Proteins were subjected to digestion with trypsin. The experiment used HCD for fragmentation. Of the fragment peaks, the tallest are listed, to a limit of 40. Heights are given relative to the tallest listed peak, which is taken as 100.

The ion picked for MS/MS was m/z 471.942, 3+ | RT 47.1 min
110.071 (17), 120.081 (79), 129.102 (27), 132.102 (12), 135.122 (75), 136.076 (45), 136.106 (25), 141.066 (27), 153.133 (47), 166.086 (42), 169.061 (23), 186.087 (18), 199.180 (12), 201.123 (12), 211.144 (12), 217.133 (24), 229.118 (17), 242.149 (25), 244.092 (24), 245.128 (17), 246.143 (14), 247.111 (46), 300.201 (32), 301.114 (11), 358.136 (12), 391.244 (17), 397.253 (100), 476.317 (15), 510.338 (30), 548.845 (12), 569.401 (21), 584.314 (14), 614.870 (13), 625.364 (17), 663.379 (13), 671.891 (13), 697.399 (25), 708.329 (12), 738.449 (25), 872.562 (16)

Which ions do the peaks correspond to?
y1 +K[Label:13C(6)] 153.133, y2 +F 300.201, y3 +P 397.253, y4 +I 510.338, y5 +D 625.364, y6 +I 738.449, y7 +K[Label:13C(6)] 872.562, y10(2+) +DQL 614.870, y11(2+) +N 671.891, b2 +AN 186.087, b3 +D 301.114, y1-H2O 135.122, y1-NH3 136.106, y9-NH3(2+) 548.845, y11-NH3(2+) 663.379, b2-NH3 169.061, int. ID-CO 201.123, int. IP 211.144, int. PF-CO 217.133, int. ID 229.118, int. QL 242.149, int. DQ 244.092, int. PF 245.128, int. NDQ 358.136, int. LK[Label:13C(6)]ID 476.317, F immonium 120.081

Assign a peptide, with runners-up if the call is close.
ANDQLK[Label:13C(6)]IDIPFK[Label:13C(6)]
ID confidence: 99%